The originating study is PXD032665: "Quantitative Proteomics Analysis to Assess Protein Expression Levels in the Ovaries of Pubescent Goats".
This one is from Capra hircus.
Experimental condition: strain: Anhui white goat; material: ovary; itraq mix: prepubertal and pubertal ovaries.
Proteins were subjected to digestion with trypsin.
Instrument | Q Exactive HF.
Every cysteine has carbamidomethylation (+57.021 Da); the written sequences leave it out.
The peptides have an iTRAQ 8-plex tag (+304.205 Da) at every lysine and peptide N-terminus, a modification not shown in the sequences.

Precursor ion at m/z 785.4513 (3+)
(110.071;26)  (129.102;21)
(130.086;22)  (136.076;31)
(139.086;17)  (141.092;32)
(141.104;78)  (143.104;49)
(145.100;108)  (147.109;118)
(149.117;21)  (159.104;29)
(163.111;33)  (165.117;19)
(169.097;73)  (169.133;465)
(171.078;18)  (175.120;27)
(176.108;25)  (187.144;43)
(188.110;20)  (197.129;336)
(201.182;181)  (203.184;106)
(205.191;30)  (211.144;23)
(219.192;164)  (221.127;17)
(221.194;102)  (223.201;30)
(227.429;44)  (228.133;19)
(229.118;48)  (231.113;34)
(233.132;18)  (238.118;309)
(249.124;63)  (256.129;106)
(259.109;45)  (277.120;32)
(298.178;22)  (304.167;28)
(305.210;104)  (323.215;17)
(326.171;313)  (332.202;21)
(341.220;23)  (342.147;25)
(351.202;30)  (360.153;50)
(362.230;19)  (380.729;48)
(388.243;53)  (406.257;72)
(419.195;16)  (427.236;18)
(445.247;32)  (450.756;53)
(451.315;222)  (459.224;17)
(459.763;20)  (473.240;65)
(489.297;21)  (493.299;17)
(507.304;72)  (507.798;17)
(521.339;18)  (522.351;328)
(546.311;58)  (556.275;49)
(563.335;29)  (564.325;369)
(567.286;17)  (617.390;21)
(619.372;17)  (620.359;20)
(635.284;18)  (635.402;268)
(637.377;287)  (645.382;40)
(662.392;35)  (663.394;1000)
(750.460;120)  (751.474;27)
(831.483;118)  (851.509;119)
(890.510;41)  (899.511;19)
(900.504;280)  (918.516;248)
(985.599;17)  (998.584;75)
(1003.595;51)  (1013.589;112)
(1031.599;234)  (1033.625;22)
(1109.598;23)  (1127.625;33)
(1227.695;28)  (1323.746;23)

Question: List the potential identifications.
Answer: TTGVPASLPVEFTIDAK
Chance of being right: 0.99
Other contenders: none in contention

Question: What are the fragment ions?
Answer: 663.394: b4, 169.133: int(VP-CO), 564.325: b3, 197.129: int(VP), 522.351: y2, 326.171: int(PVE), 238.118: int(PAS-H2O), 637.377: y3, 900.504: b7-H2O, 635.402: a4, 918.516: b7, 1031.599: b8, 451.315: y1, 750.460: y4, 851.509: y5, 831.483: b6, 1013.589: b8-H2O, 256.129: int(PAS), 305.210: intact tag, 998.584: y6, 169.097: int(PA), 406.257: b1, 507.304: b2, 473.240: int(PVEF), 249.124: int(FT), 546.311: b3-H2O, 229.118: int(VE), 645.382: b4-H2O, 231.113: int(FT-H2O), 1127.625: y7, 1109.598: y7-H2O, 1323.746: y9, 211.144: int(LP), 489.297: b2-H2O, 619.372: y3-H2O, 221.127: int(FT-CO)